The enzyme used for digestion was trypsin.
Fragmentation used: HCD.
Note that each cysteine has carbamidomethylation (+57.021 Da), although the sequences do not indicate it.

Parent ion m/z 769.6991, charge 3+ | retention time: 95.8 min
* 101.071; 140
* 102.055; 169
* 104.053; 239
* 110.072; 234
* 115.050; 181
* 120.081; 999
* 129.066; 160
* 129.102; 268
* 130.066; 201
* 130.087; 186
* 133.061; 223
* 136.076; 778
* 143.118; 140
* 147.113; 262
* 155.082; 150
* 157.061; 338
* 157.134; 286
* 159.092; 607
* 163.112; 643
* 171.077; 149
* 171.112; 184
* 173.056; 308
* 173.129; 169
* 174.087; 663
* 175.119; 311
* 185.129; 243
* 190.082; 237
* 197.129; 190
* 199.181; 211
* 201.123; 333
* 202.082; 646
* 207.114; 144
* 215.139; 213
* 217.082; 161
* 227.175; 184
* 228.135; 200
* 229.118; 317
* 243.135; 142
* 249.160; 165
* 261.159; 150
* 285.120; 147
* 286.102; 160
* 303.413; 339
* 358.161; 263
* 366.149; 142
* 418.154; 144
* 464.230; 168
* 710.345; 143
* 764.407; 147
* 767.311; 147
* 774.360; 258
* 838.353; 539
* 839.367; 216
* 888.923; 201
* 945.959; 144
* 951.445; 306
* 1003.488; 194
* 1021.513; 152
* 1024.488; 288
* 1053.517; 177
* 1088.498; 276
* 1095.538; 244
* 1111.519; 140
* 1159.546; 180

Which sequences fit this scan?
- NSTDLEDIFIAHIAGMDAM[+15.9949]AR (probable, 90%)
- NSTDLEDIFIAHIAGM[+15.9949]DAMAR (outside chance, 5%)
Same sequence; the site is what is uncertain.

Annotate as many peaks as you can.
102.055 = E immonium; 104.053 = M immonium; 110.072 = H immonium; 120.081 = F immonium; 174.087 = a2; 175.119 = y1; 202.082 = b2; 285.120 = b3-H2O; 286.102 = b3-NH3; 358.161 = int. DLE; 418.154 = b4; 464.230 = y4; 710.345 = y13++; 767.311 = y7; 774.360 = y8-CH4SO; 838.353 = y8; 888.923 = y16++; 951.445 = y9; 1053.517 = y19++; 1088.498 = y10; 1095.538 = y11-CH4SO; 1159.546 = y11

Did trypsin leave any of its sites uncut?
None.